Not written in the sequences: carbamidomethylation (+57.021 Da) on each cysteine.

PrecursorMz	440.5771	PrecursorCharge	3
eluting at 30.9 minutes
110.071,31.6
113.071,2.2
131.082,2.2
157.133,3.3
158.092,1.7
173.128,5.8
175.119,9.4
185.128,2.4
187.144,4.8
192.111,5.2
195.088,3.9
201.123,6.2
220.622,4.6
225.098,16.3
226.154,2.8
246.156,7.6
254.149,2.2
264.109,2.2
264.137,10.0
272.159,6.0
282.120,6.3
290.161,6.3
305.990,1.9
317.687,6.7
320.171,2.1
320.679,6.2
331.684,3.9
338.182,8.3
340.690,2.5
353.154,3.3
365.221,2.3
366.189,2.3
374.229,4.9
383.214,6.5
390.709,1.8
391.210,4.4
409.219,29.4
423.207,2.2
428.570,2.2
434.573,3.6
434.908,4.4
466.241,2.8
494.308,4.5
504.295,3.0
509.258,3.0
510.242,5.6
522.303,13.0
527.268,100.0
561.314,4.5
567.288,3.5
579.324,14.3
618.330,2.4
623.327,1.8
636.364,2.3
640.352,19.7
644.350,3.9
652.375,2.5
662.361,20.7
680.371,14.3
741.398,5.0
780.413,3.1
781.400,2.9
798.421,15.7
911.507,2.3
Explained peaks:
ion	m/z
immonium H	110.07
internal LA-CO	157.13
y1-NH3	158.09
internal SL-CO	173.13
y1	175.12
internal LA	185.13
y3 2+	192.11
internal GH	195.09
internal SL	201.12
y4 2+	220.62
b2	225.10
y2	246.16
internal SLA-H2O	254.15
internal SGH-H2O	264.11
y5 2+	264.14
internal SLA	272.16
internal SGH	282.12
b3-H2O	320.17
y6 2+	320.68
b7-H2O 2+	331.68
b3	338.18
b7 2+	340.69
internal SGHA	353.15
y3-NH3	366.19
y3	383.21
y8-H2O 2+	390.71
b4-H2O	391.21
b4	409.22
y4-NH3	423.21
p-H2O 3+	434.57
p-H2O 3+ 13C	434.91
a5	494.31
b5-H2O	504.30
y5-H2O	509.26
y5-NH3	510.24
b5	522.30
y5	527.27
b6-H2O	561.31
b6	579.32
y6-NH3	623.33
y6	640.35
a7	652.38
b7-H2O	662.36
b7	680.37
y7	741.40
y8-H2O	780.41
y8-NH3	781.40
y8	798.42
y9	911.51
Matches:
- HSLAIGTISGHAR, confident
Formula: C56H94N20O17
Protein match: Arginase-2, mitochondrial (ARG2, P78540)
Protein positions: 120-132
Measured neutral mass: 1318.709 Da

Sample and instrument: The sample derives from Homo sapiens. Acquired with HCD fragmentation.